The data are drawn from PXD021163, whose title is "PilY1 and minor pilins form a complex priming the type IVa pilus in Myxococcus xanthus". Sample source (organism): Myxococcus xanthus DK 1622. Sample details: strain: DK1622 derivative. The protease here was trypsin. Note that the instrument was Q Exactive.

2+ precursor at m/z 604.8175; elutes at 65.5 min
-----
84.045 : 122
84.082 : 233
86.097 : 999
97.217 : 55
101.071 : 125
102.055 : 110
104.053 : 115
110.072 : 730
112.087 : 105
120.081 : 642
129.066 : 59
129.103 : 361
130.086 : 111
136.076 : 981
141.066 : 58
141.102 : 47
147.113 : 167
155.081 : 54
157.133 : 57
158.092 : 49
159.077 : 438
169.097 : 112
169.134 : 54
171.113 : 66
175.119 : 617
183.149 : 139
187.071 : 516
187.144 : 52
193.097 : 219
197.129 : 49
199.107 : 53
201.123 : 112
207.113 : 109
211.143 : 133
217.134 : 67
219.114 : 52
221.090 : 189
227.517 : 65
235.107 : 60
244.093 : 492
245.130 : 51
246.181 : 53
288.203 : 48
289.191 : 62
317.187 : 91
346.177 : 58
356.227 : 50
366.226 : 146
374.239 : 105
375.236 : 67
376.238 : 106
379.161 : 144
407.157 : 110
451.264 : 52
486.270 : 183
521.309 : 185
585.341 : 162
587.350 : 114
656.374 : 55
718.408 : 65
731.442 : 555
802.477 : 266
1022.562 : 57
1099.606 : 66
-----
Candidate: DAGYAPLFQVK (confidence 0.99)
Monoisotopic mass: 1207.6237 Da; Precursor mass error: -2.7 ppm; Matched intensity: 71%; Cleavages seen: 8 of 10; From protein: Non-ribosomal peptide synthase (MXAN_4414, Q1D438); Residues: 2100-2110; Observed mass: 1207.620 Da
Fragment annotation: y1+ = 147.113, y2+ = 246.181, y3+ = 374.239, y4+ = 521.309, y6+ = 731.442, y6++ = 366.226, y7+ = 802.477, y9+ = 1022.562, b2+ = 187.071, b3+ = 244.093, b4+ = 407.157, y1-H2O+ = 129.103, y1-NH3+ = 130.086, y3-H2O+ = 356.227, a2+ = 159.077, a4+ = 379.161, int AG = 129.066, int AP-CO = 141.102, int AP = 169.097, int PL-CO = 183.149, int GY-CO = 193.097, int YA-CO = 207.113, int PL = 211.143, int GY = 221.090, int YA = 235.107, int PLFQ = 486.270, int PLFQV = 585.341, imm. Q-NH3 = 84.045, imm. K-NH3 = 84.082, imm. L/I = 86.097, imm. Q = 101.071, imm. F = 120.081, imm. Y = 136.076